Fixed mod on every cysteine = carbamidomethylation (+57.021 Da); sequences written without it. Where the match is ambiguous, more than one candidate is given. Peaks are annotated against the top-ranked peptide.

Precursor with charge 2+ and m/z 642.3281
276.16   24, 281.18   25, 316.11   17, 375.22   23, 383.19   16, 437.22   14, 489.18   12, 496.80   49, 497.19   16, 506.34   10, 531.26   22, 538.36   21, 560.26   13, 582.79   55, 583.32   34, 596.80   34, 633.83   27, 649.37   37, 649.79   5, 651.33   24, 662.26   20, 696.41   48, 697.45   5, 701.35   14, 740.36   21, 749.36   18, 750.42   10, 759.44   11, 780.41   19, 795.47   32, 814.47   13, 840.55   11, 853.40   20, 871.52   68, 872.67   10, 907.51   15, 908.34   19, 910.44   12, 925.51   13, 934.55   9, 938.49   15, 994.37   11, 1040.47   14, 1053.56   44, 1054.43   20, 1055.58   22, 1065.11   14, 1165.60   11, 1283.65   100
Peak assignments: y2+ 276.16 | b4+ 489.18 | b10-H2O++ 560.26 | y10-H2O++ 582.79 | y5+ 583.32 | p-NH3++ 633.83 | y6+ 696.41 | b6+ 701.35 | y7+ 795.47 | y9+ 1053.56 | p+ 1283.65
Sequences that fit:
- TEEEVIHAVEK [99%]
Elemental formula: C55H90N14O21
Precursor mass error: +0.9 ppm
Explained intensity: 36%
Bond coverage: 5 of 10
Protein match: Prosaposin (psap, A0A8C9ZNT5)
Neutral mass: 1282.642 Da
Residues whose order the peaks leave open: T1-E2, H7-V9, E10-K11

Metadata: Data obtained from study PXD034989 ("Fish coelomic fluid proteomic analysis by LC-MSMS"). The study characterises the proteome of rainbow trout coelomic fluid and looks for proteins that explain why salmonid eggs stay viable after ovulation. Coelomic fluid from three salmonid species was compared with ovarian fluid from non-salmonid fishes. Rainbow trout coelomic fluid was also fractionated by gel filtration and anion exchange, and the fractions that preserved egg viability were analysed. Digested with trypsin. Instrument of acquisition: timsTOF Pro.